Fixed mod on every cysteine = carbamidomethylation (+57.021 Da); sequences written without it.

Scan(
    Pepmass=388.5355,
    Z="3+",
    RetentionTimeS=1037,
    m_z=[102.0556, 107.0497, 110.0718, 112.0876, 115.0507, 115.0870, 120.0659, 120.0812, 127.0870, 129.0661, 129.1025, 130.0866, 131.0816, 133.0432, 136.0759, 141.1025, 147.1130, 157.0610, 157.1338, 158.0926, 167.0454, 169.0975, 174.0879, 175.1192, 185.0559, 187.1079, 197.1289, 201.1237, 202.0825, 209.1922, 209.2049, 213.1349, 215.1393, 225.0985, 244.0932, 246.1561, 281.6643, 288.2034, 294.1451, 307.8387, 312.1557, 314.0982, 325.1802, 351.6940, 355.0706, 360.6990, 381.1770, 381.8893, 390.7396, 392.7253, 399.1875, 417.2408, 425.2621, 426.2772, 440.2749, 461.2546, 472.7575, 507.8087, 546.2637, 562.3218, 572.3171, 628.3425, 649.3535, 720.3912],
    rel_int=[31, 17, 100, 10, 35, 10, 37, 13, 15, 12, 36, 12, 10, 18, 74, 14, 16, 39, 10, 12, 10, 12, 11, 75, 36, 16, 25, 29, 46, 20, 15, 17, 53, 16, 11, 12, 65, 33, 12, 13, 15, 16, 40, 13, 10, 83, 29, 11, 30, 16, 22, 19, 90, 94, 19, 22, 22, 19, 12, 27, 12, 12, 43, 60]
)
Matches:
1) SNEIASHHIR 99%
Molecular formula: C48H78N18O16 | Calculated mass: 1162.5843 Da | Backbone bonds with an ion: 8 of 9 | Observed mass: 1162.585 Da | Order not shown by the fragments: S1-N2
Marked peaks: imm E at 102.0556; imm H at 110.0718; imm R-NH3 at 112.0876; y1-NH3 at 158.0926; a2 at 174.0879; y1 at 175.1192; b2-NH3 at 185.0559; b2 at 202.0825; y3++ at 213.1349; int SH at 225.0985; int NE at 244.0932; y4++ at 281.6643; y2 at 288.2034; b3-NH3 at 314.0982; y5++ at 325.1802; y6-H2O++ at 351.6940; y6++ at 360.6990; y7++ at 417.2408; y3 at 425.2621; y8-H2O++ at 472.7575; y4 at 562.3218; y5 at 649.3535; y6 at 720.3912

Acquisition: Species: Macrostomum lignano. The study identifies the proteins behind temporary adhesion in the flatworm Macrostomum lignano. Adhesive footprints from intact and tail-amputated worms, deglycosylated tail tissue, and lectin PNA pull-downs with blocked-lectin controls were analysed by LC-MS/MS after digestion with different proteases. Recorded for this sample: strain: DV1; material: tail tissue; extract: deglycosylated. Digest: trypsin. Instrument and fragmentation method: Q Exactive, HCD.